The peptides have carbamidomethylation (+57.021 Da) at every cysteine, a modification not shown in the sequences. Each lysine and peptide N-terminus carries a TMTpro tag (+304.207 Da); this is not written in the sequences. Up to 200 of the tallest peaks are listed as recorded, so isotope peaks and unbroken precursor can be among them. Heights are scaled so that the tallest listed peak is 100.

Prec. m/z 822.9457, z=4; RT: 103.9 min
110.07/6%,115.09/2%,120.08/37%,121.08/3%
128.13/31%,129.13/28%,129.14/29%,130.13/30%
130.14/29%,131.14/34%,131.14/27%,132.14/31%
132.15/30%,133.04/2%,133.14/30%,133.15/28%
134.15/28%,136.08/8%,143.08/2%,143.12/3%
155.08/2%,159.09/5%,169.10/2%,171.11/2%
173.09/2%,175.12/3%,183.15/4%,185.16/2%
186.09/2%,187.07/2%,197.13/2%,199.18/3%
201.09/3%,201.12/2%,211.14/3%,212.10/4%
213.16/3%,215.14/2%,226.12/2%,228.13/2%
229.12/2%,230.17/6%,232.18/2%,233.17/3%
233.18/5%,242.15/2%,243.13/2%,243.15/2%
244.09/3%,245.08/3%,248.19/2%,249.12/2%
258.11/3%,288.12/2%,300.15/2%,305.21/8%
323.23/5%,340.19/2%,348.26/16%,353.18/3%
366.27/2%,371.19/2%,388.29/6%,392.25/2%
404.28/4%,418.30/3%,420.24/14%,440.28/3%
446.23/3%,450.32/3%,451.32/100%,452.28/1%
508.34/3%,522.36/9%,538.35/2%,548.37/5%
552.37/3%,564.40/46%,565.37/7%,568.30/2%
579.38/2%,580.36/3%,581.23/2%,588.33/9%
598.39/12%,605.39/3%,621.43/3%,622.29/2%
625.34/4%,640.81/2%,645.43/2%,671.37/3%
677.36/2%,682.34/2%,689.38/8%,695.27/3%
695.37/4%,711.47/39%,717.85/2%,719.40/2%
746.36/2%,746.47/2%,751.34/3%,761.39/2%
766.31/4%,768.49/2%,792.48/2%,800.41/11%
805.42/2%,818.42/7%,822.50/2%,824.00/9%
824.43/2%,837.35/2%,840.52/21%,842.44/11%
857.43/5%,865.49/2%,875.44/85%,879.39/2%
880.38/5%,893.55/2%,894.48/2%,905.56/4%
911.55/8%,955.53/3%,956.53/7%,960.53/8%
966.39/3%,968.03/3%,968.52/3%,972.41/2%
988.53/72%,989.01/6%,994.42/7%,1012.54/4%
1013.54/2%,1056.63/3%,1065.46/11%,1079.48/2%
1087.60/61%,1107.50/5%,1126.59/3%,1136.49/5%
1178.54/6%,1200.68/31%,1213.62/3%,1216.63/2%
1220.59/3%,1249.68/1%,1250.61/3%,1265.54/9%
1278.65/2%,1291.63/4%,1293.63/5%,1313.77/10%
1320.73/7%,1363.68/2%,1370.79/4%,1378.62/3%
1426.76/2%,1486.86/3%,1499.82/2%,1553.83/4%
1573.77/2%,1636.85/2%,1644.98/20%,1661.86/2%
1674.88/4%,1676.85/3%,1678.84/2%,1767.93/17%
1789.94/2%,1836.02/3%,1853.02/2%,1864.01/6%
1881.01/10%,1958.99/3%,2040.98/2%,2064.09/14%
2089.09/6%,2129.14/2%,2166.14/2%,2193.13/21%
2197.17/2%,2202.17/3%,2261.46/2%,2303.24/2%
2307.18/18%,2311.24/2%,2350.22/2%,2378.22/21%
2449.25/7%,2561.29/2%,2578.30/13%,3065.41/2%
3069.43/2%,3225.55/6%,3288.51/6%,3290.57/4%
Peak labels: y1+ +K = 451.32; y2+ +L = 564.40; y3+ +F = 711.47; y4+ +E = 840.52; y5+ +A = 911.55; y13+ = 1676.85; y14+ +I = 1789.94; y17+ +IGE = 2089.09; y18+ +L = 2202.17; b1+ +D = 420.24; b3+ +PA = 588.33; b4+ +T = 689.38; b5+ +E = 818.42; b6+ +G = 875.44; b7+ +I = 988.53; b8+ +V = 1087.60; b9+ +L = 1200.68; b10+ +I = 1313.77; b11+ +G = 1370.79; b12+ +E = 1499.82; b16+ = 1864.01; b17++ +A = 968.03; b18+ +E = 2064.09; b19+ +E = 2193.13; b20+ +N = 2307.18; b21+ +A = 2378.22; b22+ +A = 2449.25; b23+ +E = 2578.30; y4-H2O+ = 822.50; y16-NH3+ = 1958.99; y25-NH3++ = 1426.76; b4-H2O+ = 671.37; b5-H2O+ = 800.41; b6-H2O+ = 857.43; b22-NH3++ = 1216.63; b23-NH3+ = 2561.29; a1+ = 392.25; a7+ = 960.53; a16+ = 1836.02; a21+ = 2350.22; int. AA-CO = 115.09; int. AA = 143.08; int. GI-CO = 143.12; int. AT-H2O = 155.08; int. PA = 169.10; int. GI = 171.11; int. AT = 173.09; int. IV-CO = 185.16; int. NA = 186.09; int. EG = 187.07; int. AE = 201.09; int. IV = 213.16; int. EI-CO = 215.14; int. IGG = 228.13; int. EI = 243.13; int. EN = 244.09; int. TEG = 288.12; int. EGI = 300.15; imm H = 110.07; imm F = 120.08; whole tag = 305.21; reporter = 128.13; reporter = 129.13; reporter = 129.14; reporter = 130.13; reporter = 130.14; reporter = 131.14; reporter = 131.14; reporter = 132.14; reporter = 132.15; reporter = 133.14; reporter = 133.15; reporter = 134.15; imm F isotope = 121.08
Proposed sequence: DPATEGIVLIGEIGGHAEENAAEFLK
Estimated probability: 99%
Other contenders: -
Modified residues: only the fixed ones; Error: +0.1 ppm; Matched intensity: 70%; Species: Rattus norvegicus; Order not shown by the fragments: P2-A3, G14-H16

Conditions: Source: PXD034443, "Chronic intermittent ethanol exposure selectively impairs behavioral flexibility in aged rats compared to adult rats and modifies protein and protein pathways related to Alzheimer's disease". The biological material was derived from Rattus norvegicus. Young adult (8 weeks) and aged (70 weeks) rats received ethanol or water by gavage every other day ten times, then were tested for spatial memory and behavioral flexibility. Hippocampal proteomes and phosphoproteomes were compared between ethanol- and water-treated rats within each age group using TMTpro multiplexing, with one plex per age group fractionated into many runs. The peptides result from digestion with trypsin. MS/MS acquired on Q Exactive HF.